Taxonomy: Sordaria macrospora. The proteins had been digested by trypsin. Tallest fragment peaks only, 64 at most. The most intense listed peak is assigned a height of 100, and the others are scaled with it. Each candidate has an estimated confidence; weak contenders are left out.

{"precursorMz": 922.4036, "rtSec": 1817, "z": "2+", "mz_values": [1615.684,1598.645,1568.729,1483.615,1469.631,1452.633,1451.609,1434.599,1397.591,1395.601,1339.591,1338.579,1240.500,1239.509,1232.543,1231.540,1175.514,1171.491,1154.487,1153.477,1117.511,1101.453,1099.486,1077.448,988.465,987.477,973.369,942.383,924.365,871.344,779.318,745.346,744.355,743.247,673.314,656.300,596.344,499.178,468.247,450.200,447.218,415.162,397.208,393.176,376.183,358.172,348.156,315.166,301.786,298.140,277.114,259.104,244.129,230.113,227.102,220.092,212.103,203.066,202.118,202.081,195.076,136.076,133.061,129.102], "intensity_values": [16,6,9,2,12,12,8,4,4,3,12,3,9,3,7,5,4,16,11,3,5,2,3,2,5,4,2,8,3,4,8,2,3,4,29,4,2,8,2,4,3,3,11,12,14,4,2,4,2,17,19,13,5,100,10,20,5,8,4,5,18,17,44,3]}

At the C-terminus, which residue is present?
N (asparagine).

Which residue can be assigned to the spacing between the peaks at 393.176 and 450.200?
That is a gap of 57.024, so it matches glycine (G) (residue mass 57.021).

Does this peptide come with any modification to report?
Yes. To be listed: deamidation on N8.

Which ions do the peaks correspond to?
[(133.061, "y1"), (136.076, "immonium Y"), (202.081, "y2-H2O"), (202.118, "a2"), (203.066, "y2-NH3"), (212.103, "b2-H2O"), (220.092, "y2"), (227.102, "int PE"), (230.113, "b2"), (244.129, "int N[Deamidated]K"), (259.104, "y3-H2O"), (277.114, "y3"), (298.140, "int APE"), (315.166, "int N[Deamidated]KA"), (358.172, "y4-H2O"), (376.183, "y4"), (393.176, "b3"), (397.208, "int PEAV"), (447.218, "y5"), (450.200, "b4"), (499.178, "int YGYD"), (673.314, "y7"), (744.355, "y8"), (987.477, "y10"), (1099.486, "y11-NH3"), (1153.477, "b10-H2O"), (1171.491, "b10"), (1231.540, "y12"), (1232.543, "y12 isotope"), (1397.591, "b12"), (1434.599, "y14-NH3"), (1451.609, "y14")]

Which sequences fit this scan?
TQYGYDEN[Deamidated]KAPEAVGSN (0.98)

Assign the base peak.
The signal at m/z 230.113 corresponds to b2, namely the first 2 residues (TQ), charge 1+.

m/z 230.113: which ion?
The signal at m/z 230.113 is annotated b2: the first 2 residues (TQ), charge 1+.